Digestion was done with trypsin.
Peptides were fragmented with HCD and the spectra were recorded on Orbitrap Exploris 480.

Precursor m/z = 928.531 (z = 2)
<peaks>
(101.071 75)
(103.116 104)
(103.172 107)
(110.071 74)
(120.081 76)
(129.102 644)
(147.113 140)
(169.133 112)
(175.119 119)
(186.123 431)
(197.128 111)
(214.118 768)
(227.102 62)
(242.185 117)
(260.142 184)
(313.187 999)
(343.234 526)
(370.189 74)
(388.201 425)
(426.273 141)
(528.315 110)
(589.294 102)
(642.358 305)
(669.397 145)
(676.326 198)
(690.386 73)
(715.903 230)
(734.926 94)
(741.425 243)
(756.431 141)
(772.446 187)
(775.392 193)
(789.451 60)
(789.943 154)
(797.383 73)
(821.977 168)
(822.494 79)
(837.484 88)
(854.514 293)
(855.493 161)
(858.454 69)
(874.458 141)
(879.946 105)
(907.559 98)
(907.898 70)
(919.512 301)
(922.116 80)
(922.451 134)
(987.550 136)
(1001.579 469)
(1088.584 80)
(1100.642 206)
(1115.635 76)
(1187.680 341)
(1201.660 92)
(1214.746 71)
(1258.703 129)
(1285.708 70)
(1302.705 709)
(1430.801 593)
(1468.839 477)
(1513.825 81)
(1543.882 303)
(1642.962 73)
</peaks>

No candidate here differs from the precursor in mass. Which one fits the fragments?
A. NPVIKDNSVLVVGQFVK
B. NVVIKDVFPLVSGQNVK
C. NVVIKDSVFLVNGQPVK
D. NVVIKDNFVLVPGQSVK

Answer: C
Matching the b and y ions to the spectrum gives 2 for A, 14 for B, 24 for C and 14 for D.

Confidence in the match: 90%
Annotation: 101.071 is imm. Q; 120.081 is imm. F; 129.102 is y1-H2O; 147.113 is y1; 169.133 is int(PV-CO); 186.123 is a2; 197.128 is int(PV); 214.118 is b2; 242.185 is int(IK); 313.187 is b3; 343.234 is y3; 426.273 is b4; 528.315 is y5; 642.358 is y6; 669.397 is b6; 715.903 is y13^2+; 741.425 is y7; 756.431 is b7; 772.446 is y14^2+; 821.977 is y15^2+; 837.484 is b8-H2O; 854.514 is y8; 855.493 is b8; 1001.579 is y9; 1100.642 is y10; 1115.635 is b10; 1187.680 is y11; 1302.705 is y12; 1430.801 is y13; 1513.825 is b14; 1543.882 is y14; 1642.962 is y15